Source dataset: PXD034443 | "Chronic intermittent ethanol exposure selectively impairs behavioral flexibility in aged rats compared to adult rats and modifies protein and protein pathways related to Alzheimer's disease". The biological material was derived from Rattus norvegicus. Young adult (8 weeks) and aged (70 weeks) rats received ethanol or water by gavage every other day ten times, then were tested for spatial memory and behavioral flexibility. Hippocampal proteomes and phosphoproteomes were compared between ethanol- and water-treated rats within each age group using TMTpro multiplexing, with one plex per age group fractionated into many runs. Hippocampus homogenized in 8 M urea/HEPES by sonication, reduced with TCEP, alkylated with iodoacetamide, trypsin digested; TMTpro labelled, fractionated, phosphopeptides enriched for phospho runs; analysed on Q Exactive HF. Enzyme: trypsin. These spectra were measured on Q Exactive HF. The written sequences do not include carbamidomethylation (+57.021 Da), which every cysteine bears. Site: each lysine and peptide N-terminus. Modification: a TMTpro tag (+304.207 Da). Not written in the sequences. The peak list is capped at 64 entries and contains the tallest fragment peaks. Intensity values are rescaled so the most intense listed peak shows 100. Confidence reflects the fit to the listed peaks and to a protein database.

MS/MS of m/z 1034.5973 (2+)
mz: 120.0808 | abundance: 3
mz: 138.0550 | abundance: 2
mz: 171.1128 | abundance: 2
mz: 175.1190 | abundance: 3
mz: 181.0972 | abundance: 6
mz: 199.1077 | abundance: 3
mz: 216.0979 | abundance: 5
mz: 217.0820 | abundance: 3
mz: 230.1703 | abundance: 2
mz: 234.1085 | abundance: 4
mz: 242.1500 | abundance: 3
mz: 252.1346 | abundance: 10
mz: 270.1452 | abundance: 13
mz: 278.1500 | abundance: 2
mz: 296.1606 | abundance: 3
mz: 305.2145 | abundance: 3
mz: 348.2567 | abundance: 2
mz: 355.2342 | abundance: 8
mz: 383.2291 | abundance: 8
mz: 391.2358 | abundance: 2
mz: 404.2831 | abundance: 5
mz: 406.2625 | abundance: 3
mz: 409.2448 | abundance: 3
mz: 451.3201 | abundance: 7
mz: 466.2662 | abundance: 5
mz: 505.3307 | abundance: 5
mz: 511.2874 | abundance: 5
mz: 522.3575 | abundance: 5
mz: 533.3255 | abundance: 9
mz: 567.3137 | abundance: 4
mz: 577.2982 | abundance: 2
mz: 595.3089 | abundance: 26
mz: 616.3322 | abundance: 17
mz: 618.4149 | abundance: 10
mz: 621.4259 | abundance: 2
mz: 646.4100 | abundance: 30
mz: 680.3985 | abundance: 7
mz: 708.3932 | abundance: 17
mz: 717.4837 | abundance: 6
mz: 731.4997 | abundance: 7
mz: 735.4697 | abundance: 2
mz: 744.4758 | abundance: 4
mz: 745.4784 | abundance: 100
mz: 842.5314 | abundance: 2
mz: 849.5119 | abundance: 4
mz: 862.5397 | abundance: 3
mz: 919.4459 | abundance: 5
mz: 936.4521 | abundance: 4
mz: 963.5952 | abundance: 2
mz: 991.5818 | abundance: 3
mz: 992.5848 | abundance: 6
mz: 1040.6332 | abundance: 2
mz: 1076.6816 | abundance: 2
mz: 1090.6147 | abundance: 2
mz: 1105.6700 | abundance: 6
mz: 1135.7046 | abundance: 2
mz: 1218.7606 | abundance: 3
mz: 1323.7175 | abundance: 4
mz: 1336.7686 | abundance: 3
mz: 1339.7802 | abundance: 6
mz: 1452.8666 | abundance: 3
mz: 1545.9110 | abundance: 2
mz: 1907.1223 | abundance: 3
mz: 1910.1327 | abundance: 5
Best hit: VELVPPTLGEIPTAIQS (prob. 0.99)
Modified residues: only the fixed ones | Theoretical neutral mass: 2067.1788 Da | Precursor error: +0.6 ppm | Share of listed intensity explained: 70% | Bonds covered: 9 of 16 | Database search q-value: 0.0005 | Organism: Rattus norvegicus | Precursor neutral mass: 2067.180 Da
Peak labels:
m/z 745.4784: b4
m/z 646.4100: b3
m/z 595.3089: internal PPTLGE
m/z 616.3322: y6
m/z 270.1452: internal PTA
m/z 618.4149: a3
m/z 252.1346: internal PTA-H2O
m/z 533.3255: b2
m/z 383.2291: internal IPTA
m/z 717.4837: a4
m/z 181.0972: internal PT-H2O
m/z 1339.7802: b10
m/z 466.2662: internal PPTLG
m/z 404.2831: b1
m/z 505.3307: a2
m/z 216.0979: y2-H2O
m/z 511.2874: internal PTAIQ
m/z 1323.7175: y13
m/z 234.1085: y2
m/z 217.0820: y2-NH3
m/z 242.1500: internal IQ
m/z 305.2145: intact tag
m/z 296.1606: internal PPT
m/z 199.1077: internal PT
m/z 1452.8666: b11
m/z 409.2448: internal PPTL
m/z 278.1500: internal PPT-H2O
m/z 1135.7046: b8-H2O
m/z 1040.6332: b7
m/z 842.5314: b5
m/z 171.1128: internal LG